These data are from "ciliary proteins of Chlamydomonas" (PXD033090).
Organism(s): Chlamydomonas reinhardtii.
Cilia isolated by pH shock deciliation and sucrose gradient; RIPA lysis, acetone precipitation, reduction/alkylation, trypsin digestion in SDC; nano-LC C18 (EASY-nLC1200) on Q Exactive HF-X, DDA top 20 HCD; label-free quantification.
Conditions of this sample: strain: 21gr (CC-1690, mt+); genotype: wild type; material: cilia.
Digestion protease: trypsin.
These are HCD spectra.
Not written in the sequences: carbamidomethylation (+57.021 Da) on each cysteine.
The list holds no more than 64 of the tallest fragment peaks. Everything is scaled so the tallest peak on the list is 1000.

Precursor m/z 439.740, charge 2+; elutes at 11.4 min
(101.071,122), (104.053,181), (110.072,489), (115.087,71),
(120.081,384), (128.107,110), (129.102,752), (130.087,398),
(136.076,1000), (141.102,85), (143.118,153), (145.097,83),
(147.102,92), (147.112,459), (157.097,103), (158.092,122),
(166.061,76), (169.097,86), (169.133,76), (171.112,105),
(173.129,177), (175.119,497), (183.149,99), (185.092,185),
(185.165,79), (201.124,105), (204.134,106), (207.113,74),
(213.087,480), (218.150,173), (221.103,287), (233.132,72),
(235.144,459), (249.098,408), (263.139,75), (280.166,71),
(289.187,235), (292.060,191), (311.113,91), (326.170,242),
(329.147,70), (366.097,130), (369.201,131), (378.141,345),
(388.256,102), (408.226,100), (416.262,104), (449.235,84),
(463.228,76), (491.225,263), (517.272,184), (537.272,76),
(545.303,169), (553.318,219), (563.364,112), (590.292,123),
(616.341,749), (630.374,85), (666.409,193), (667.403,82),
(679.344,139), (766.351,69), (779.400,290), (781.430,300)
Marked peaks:
immonium Q 101.071
immonium H 110.072
y1-H2O 129.102
y1-NH3 130.087
y1 147.112
y2-NH3 201.124
y2 218.150
a2 221.103
b2 249.098
y3 289.187
b3 378.141
y4 388.256
a4 463.228
b4 491.225
b5 590.292
Sequence: [Gln->pyro-Glu]-QHELVAAK 99%
Modified residues: cyclisation to pyroglutamate on the N-terminus; Calculated monoisotopic mass: 877.4658 Da; Cleavages seen: 6 of 7; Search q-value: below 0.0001; Protein: Nephrocystin 3-like N-terminal domain-containing protein (CHLRE_01g039500v5, A0A2K3E799); Location: 778-785; Protein's organism: Chlamydomonas reinhardtii; Precursor neutral mass: 877.465 Da